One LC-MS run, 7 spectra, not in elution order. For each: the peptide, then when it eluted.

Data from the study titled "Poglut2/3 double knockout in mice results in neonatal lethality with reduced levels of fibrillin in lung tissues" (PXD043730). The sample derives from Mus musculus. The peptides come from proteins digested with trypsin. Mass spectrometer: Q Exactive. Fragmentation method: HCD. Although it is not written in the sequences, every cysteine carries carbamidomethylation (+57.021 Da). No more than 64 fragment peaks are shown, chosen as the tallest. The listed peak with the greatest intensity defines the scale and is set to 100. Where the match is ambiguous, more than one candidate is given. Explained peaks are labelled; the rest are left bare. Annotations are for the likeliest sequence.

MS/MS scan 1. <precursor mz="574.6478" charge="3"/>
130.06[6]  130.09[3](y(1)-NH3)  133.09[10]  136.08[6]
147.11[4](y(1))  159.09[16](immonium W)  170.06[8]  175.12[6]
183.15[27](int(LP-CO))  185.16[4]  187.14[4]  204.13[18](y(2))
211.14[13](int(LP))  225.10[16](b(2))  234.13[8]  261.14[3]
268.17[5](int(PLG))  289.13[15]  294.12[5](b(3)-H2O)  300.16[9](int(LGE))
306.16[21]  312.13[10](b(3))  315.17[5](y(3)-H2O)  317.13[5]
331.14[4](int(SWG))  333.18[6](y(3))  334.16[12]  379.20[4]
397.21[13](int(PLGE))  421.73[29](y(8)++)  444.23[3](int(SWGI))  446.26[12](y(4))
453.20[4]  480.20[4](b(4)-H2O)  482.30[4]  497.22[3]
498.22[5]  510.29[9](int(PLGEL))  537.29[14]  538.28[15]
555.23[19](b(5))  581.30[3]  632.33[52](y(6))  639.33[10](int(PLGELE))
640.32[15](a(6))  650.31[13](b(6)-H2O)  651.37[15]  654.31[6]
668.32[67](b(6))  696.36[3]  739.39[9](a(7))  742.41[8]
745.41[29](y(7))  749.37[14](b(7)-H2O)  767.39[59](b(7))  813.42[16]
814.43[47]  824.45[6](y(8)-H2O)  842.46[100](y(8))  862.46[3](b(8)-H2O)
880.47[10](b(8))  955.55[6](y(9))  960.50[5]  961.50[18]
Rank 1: SHSWGIVLPLGELEGK
Assignment confidence: 0.99
Alternatives: none in contention
Recorded at 49.2 min

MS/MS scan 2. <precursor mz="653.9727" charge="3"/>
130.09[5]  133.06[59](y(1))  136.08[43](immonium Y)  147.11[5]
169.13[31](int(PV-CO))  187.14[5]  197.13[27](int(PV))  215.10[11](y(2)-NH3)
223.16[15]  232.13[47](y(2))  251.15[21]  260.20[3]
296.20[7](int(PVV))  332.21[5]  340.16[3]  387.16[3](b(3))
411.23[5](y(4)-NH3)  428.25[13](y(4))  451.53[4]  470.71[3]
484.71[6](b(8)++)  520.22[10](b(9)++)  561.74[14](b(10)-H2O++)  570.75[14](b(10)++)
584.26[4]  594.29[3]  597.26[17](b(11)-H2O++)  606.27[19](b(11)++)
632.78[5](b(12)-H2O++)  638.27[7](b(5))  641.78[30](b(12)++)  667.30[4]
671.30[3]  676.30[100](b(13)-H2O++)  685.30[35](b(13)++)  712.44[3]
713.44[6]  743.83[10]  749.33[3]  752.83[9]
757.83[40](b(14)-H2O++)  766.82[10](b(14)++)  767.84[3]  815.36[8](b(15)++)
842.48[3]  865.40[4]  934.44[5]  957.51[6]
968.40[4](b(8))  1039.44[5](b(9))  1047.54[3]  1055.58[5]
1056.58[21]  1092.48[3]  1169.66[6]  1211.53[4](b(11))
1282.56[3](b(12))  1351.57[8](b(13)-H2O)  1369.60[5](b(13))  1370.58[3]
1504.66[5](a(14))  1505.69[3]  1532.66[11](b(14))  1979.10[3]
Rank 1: DRDNHCGLATAASYPVVN
Assignment confidence: 0.99
Alternatives: none in contention
Recorded at 30.6 min

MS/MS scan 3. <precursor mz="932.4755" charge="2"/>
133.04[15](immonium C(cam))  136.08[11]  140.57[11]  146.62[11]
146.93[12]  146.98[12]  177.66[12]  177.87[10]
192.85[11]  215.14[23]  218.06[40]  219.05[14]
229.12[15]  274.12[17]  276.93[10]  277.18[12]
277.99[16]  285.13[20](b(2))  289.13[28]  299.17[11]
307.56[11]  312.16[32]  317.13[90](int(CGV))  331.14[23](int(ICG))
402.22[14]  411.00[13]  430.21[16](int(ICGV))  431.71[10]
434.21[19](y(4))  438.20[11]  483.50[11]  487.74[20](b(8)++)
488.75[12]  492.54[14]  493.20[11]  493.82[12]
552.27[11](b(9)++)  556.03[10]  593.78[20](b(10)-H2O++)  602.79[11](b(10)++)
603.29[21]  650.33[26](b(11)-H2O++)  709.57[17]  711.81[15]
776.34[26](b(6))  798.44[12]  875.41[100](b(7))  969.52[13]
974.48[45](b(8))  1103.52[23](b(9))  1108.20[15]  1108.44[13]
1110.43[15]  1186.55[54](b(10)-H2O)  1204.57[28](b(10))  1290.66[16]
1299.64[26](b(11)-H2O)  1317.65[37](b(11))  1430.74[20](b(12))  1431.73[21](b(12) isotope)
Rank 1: HFENTFVVETLICGVV
Assignment confidence: 0.99
Alternatives: none in contention
Recorded at 60.0 min

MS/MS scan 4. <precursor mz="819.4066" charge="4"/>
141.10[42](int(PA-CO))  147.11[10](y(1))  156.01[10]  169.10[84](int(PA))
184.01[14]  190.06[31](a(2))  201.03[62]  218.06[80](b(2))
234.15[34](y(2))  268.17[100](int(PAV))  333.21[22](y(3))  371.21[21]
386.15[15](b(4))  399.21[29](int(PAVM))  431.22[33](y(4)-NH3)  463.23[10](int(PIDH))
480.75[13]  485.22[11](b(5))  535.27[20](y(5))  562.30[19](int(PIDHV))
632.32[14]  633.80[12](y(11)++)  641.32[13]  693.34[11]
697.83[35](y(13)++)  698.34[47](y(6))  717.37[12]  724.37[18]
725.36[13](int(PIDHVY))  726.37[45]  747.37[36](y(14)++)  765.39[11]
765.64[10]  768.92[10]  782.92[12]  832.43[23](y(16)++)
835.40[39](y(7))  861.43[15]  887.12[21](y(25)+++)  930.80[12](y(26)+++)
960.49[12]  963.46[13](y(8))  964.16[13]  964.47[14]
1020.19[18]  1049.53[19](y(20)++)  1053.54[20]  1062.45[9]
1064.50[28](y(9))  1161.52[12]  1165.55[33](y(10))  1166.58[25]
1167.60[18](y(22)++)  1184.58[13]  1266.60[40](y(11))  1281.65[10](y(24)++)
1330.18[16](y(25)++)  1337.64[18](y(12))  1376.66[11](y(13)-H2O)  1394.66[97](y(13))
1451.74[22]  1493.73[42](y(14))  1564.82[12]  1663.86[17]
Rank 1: GCPAVMPIDHVYGTLGIVGATTTQHYSDVSK
Assignment confidence: 0.99
Alternatives: none in contention
Recorded at 46.8 min

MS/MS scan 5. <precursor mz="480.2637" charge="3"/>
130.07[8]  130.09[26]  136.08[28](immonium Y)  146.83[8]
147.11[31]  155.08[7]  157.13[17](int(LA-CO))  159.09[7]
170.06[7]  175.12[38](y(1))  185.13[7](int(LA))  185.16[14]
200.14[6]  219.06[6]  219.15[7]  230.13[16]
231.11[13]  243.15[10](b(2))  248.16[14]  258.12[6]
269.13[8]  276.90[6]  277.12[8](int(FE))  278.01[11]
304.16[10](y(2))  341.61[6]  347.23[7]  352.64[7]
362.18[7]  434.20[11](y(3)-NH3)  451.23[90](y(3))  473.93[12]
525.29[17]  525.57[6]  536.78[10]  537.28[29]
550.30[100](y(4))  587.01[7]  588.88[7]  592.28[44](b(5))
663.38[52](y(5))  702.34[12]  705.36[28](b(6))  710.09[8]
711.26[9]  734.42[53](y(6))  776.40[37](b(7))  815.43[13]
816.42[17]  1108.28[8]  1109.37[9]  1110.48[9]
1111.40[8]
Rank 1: NKADYLALVFER
Assignment confidence: 0.99
Alternatives: none in contention
Recorded at 43.4 min

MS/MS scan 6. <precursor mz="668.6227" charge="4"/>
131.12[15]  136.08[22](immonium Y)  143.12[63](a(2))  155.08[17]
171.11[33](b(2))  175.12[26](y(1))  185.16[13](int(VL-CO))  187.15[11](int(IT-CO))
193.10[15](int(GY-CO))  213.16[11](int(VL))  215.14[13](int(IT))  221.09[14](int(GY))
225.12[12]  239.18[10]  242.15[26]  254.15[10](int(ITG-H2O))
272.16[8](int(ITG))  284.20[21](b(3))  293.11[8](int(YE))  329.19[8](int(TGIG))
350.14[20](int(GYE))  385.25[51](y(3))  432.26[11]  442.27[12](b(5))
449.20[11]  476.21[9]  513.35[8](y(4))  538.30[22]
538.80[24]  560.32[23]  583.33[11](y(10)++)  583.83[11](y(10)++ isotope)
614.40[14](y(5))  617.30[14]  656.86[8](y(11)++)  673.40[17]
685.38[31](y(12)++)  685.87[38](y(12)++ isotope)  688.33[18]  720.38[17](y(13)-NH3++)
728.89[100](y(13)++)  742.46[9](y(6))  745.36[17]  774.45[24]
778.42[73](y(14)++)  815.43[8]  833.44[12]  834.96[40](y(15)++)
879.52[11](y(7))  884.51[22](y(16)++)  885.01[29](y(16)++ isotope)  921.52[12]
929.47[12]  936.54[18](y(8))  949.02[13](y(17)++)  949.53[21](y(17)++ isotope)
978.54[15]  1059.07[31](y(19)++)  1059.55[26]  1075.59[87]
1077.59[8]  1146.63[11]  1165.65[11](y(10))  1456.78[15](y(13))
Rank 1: GLITGIGYEVLVSGFTQGHQTKPLR
Assignment confidence: 0.99
Alternatives: none in contention
Probably co-isolated: LQPDSGFLAPGFTLQTVGR, 3+, precursor 668.69. Ions: b(2) 242.15; y(4) 432.26; y(5) 560.32; y(6) 673.40; b(7) 745.36; y(7) 774.45; y(8) 921.52; y(9) 978.54; y(10) 1075.59; y(11) 1146.63
Recorded at 52.0 min

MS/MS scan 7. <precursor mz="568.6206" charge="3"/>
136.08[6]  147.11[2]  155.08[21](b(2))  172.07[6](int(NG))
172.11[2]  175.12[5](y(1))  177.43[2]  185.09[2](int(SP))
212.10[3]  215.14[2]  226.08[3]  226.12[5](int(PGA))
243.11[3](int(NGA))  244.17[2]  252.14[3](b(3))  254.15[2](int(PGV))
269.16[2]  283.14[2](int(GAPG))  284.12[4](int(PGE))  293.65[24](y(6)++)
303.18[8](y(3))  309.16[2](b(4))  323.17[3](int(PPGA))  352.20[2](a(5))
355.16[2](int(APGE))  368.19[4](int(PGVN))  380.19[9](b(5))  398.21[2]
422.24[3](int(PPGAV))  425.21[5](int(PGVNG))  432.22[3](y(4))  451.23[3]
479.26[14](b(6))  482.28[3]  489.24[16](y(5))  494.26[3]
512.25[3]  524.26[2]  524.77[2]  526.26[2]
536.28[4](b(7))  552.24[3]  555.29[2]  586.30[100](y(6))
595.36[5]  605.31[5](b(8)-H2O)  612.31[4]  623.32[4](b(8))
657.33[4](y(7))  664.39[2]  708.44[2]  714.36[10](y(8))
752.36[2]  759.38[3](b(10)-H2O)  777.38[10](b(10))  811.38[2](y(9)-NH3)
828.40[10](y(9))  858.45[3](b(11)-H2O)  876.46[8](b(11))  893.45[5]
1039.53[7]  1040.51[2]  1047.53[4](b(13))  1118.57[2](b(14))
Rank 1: GPPGAVGSPGVNGAPGEAGR
Assignment confidence: 0.99
Alternatives: none in contention
Recorded at 25.1 min